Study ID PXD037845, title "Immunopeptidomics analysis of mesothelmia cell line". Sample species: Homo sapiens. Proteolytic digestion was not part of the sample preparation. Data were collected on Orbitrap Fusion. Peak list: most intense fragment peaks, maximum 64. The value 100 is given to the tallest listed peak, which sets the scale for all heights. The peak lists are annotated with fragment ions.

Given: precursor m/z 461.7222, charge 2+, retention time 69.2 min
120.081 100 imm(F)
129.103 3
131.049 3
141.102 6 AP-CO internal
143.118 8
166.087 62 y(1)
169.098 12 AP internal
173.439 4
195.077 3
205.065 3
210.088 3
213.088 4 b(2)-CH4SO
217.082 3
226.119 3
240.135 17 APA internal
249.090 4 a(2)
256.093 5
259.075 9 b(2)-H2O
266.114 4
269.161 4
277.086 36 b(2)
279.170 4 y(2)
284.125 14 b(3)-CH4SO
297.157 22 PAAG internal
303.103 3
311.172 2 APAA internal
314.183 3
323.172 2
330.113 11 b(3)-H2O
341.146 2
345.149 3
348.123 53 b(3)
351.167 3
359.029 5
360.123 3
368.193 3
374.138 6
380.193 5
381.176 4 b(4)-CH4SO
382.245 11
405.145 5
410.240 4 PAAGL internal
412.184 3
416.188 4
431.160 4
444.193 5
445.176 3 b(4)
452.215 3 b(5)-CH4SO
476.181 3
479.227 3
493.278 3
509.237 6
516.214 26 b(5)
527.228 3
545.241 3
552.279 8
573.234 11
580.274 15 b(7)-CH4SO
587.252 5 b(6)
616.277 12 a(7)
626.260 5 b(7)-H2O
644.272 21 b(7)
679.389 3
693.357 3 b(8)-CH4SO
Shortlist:
- M[Oxidation]EAPAAGLF | almost certain, 99%
Modified residues: oxidation on M1 | Bond coverage: 7 of 8 | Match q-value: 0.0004 | Organism: Homo sapiens | Neutral mass: 921.430 Da | Residues whose order the peaks leave open: M1-E2